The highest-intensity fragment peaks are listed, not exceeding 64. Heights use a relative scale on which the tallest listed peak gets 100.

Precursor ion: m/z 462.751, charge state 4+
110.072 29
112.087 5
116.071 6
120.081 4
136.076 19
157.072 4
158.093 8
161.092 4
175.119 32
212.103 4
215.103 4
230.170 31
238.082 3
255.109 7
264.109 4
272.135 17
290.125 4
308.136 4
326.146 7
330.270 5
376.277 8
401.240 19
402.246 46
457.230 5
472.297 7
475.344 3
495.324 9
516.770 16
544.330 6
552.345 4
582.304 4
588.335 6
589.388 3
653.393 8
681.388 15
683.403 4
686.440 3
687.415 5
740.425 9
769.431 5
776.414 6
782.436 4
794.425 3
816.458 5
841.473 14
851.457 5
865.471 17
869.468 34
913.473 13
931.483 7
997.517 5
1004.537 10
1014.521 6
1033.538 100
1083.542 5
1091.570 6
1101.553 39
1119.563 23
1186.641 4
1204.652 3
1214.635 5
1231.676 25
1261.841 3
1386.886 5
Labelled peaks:
175.119 → y1 +R
402.246 → y3 +LN
816.458 → y7
326.146 → b3 +STH
683.403 → b4 +K(+229.16)
740.425 → b5 +G
869.468 → b6 +E
516.770 → b7++ +Y
1119.563 → b8 +S
158.093 → y1-NH3
272.135 → y2-NH3
308.136 → b3-H2O
851.457 → b6-H2O
1014.521 → b7-H2O
1101.553 → b8-H2O
1214.635 → b9-H2O
161.092 → a2
841.473 → a6
1091.570 → a8
215.103 → internal VD
495.324 → internal HK(+229.16)
544.330 → internal K(+229.16)GE
552.345 → internal HK(+229.16)G
653.393 → internal THK(+229.16)G
681.388 → internal HK(+229.16)GE
110.072 → Imm-H
112.087 → Imm-R-NH3
136.076 → Imm-Y
230.170 → cleaved tag
Best hit: STHK(+229.16)GEYSLVDLNR - 99%
Calculated mass: 1846.9740 Da; Share of listed intensity explained: 56%; Bonds covered: 8 of 13; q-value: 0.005; Measured neutral mass: 1846.975 Da; Stretches of unproven order: S1-H3, L9-D11, L12-N13

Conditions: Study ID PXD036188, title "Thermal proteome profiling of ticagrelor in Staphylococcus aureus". Organism of origin: Staphylococcus aureus. Experimental condition: tmt mix: ticagrelor doses and temperatures (2D thermal proteome profiling). The sample was digested using trypsin. The instrument was Q Exactive.